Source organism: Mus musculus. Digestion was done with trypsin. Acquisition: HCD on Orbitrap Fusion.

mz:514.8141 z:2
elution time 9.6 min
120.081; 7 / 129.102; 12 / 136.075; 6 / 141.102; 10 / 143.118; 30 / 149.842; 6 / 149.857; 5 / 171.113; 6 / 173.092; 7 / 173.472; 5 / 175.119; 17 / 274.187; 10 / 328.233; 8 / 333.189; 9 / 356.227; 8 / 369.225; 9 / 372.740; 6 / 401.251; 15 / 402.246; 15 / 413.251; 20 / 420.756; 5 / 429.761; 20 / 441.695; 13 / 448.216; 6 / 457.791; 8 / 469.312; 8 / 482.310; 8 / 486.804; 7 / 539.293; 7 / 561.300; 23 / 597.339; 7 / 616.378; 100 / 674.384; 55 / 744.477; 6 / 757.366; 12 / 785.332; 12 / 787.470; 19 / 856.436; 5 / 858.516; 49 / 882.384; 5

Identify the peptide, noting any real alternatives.
GLK[GG]TLQVR, near certain, 99%

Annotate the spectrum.
  175.12 y1
  274.19 y2
  402.25 y3
  616.38 y5
  858.52 y6
  429.76 y6(2+)
  171.11 b2
  413.25 b3
  420.76 y6-H2O(2+)
  143.12 a2
  328.23 int(LK[GG]-CO)
  356.23 int(LK[GG])

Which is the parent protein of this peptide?
Cystathionine gamma-lyase (Cth, Q8VCN5), residues 257 to 264.

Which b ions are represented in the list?
b2 and b3.

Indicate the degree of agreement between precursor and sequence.
The theoretical value, m/z 514.8142, yields a relative error of -0.2 ppm.

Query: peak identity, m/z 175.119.
m/z 175.119 corresponds to y1, i.e. the last residue (R), charge 1+.